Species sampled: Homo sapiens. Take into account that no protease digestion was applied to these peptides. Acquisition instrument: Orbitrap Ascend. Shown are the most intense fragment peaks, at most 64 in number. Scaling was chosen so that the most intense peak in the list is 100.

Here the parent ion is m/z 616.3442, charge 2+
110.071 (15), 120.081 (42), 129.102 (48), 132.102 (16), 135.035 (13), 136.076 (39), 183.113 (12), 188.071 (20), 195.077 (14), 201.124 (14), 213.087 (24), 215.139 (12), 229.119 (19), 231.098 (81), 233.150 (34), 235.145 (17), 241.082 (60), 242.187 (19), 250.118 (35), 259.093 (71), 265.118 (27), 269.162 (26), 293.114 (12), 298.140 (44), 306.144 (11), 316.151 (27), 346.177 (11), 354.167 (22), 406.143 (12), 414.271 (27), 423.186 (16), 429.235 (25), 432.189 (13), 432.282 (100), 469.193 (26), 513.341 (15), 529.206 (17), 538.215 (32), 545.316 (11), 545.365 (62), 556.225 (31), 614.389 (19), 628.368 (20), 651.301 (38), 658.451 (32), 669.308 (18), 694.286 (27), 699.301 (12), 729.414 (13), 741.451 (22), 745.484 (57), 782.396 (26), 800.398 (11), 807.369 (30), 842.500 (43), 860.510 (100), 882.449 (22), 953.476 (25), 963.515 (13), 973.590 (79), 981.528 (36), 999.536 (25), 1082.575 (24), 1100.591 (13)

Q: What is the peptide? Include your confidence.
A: EELDSLIKATI - confident

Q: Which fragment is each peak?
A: {"132.102": "y_1", "233.150": "y_2", "432.282": "y_4", "545.365": "y_5", "658.451": "y_6", "745.484": "y_7", "860.510": "y_8", "973.590": "y_9", "259.093": "b_2", "800.398": "b_7", "999.536": "b_9", "1100.591": "b_10", "215.139": "y_2-H2O", "414.271": "y_4-H2O", "842.500": "y_8-H2O", "241.082": "b_2-H2O", "354.167": "b_3-H2O", "469.193": "b_4-H2O", "556.225": "b_5-H2O", "669.308": "b_6-H2O", "782.396": "b_7-H2O", "981.528": "b_9-H2O", "1082.575": "b_10-H2O", "231.098": "a_2", "183.113": "int(SL-H2O)", "201.124": "int(SL)", "229.119": "int(LD)", "242.187": "int(IK)", "298.140": "int(LDS-H2O)", "316.151": "int(LDS)", "429.235": "int(LDSL)"}